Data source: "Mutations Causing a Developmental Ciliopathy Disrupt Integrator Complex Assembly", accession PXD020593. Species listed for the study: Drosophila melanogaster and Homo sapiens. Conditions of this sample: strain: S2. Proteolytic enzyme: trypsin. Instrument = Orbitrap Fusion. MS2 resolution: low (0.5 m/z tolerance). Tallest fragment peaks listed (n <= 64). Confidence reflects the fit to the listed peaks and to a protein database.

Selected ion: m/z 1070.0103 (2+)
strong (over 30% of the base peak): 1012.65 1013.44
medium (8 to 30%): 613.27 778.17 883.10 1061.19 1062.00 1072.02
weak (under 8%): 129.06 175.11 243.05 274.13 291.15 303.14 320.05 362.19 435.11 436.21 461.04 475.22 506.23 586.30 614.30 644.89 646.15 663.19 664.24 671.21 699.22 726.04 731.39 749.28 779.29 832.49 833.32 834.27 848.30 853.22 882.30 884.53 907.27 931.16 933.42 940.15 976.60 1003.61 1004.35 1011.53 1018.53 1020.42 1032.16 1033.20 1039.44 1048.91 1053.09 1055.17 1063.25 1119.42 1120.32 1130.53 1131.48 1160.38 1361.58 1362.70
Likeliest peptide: DYRPMDLETGLVSNASGSAR - firm, 99%
Mods: none; Formula: C88H143N27O33S; Explained intensity: 52%; Source protein: Ribosomal RNA-processing protein 42 (Rrp42, Q29QQ9); Measured neutral mass: 2138.006 Da; Residues whose order the peaks leave open: Y2-R3, P4-M5, L7-E8, G10-L11, S13-A19
Assignments: y19 2+ (1012.65), p-H2O 2+ (1061.19), b6 (778.17), b6 isotope (779.29), b3 (435.11), b5 (663.19), y1 (175.11), b10-H2O (1160.38), y12 (1119.42), y14 (1361.58), b3 isotope (436.21), b8 (1020.42), y12 isotope (1120.32), y9 (848.30), y14 isotope (1362.70), y11 (1018.53), y8-H2O (731.39), y8 (749.28), b5 isotope (664.24)